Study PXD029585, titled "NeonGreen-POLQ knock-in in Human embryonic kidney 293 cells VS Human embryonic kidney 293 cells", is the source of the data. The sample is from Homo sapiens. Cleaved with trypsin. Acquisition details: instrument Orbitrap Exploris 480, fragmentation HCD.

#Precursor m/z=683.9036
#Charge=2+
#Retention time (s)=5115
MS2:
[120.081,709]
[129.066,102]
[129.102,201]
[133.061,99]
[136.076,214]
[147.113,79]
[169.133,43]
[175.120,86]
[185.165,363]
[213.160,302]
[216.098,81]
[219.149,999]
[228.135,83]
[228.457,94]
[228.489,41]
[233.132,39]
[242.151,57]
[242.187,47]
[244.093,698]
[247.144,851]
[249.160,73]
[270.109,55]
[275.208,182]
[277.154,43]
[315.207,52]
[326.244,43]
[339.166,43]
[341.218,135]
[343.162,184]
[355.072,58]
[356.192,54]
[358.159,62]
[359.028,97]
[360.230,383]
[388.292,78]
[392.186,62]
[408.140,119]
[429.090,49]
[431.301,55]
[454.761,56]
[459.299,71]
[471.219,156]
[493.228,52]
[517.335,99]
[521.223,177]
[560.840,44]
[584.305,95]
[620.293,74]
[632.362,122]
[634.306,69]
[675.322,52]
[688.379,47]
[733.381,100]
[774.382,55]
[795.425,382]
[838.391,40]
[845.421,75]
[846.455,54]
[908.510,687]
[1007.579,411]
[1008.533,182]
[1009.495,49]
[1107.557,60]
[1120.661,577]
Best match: FVLVLYDEIKK (50%); alternatively FVLVLYDELKK (50%)
These differ only by I and L, which have the same mass.
Neutral mass: 1365.793 Da
Annotated peaks (first sequence): 120.081 imm(F) | 129.102 y1-H2O | 136.076 imm(Y) | 147.113 y1 | 185.165 internal VL-CO | 213.160 internal VL | 219.149 a2 | 242.187 internal IK | 247.144 b2 | 249.160 internal LY-CO | 275.208 y2 | 277.154 internal LY | 326.244 internal LVL | 358.159 internal DEI | 360.230 b3 | 388.292 y3 | 408.140 internal YDE | 431.301 a4 | 454.761 y7 2+ | 459.299 b4 | 517.335 y4 | 521.223 internal LYDE | 560.840 y9 2+ | 632.362 y5 | 795.425 y6 | 908.510 y7 | 1007.579 y8 | 1120.661 y9